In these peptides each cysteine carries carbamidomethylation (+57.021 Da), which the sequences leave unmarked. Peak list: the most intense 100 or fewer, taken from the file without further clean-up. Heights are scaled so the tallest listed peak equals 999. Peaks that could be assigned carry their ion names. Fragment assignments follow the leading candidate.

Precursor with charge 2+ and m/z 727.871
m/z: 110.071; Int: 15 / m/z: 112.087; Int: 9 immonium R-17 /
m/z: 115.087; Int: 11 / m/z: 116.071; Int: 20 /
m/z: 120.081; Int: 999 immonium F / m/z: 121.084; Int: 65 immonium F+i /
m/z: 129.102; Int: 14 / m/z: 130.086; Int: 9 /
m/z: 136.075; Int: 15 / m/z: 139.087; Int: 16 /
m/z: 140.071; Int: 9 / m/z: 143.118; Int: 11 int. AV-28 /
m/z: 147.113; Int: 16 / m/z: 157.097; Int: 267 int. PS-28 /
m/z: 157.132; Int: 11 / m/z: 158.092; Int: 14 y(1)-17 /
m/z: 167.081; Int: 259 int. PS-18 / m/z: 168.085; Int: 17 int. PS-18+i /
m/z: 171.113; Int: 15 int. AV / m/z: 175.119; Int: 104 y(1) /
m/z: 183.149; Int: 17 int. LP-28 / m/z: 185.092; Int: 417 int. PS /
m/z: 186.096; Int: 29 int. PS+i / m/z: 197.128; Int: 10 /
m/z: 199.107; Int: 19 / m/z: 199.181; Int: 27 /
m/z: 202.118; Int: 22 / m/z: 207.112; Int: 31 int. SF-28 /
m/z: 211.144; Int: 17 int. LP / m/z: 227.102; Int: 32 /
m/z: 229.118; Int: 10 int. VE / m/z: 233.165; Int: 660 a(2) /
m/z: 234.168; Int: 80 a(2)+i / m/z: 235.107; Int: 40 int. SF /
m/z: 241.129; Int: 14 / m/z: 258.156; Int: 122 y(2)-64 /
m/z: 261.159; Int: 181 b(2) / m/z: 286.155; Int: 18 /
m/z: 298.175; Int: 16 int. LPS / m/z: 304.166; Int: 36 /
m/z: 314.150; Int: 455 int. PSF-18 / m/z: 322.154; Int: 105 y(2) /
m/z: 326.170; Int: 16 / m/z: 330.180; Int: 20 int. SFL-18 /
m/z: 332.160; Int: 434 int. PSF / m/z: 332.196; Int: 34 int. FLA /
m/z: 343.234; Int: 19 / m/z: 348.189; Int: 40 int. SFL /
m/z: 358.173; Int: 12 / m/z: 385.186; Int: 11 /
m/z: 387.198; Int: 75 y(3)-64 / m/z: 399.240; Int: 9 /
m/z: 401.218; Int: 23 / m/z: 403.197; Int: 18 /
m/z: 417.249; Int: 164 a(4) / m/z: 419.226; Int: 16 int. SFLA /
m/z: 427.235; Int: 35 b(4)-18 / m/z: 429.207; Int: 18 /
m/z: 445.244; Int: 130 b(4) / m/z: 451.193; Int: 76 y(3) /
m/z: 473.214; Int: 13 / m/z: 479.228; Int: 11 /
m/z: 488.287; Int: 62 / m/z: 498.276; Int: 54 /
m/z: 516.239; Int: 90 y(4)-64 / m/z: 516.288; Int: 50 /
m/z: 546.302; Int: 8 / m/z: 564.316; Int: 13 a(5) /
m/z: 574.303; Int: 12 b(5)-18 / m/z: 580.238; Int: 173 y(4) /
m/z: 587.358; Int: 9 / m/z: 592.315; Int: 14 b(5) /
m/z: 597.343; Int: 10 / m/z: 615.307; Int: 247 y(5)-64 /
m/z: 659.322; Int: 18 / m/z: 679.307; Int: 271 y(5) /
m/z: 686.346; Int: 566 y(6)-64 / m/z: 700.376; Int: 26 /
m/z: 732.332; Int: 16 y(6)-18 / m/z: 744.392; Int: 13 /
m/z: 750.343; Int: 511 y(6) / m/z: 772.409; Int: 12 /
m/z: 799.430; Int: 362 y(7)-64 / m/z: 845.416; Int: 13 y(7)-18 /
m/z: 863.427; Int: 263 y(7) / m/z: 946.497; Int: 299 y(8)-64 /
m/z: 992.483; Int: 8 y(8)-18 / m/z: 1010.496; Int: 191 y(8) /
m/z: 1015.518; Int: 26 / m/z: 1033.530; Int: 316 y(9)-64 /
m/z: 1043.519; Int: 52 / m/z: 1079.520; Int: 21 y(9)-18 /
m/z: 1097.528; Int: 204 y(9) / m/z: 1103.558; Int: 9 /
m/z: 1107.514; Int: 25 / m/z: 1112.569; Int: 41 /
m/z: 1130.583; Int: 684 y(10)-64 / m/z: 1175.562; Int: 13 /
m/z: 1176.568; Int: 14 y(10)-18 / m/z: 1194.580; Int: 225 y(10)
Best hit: FLPSFLAVEEM(ox)R
Confidence: 99%
Chemical formula: C67H103N15O19S | Intensity explained: 91% | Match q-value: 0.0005 | Residues whose order the peaks leave open: F1-L2

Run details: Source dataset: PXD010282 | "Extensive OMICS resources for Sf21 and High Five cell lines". Organisms in this study: Spodoptera frugiperda and Trichoplusia ni. Sample details: strain: Sf21; material: cells; extract: tryptic peptides, high pH reversed-phase prefractionated; method: MaxQuant Andromeda peak list, HCD FTMS. The protein sample was treated with trypsin for digestion. The software merged each recognised isotope cluster into one peak at charge 1.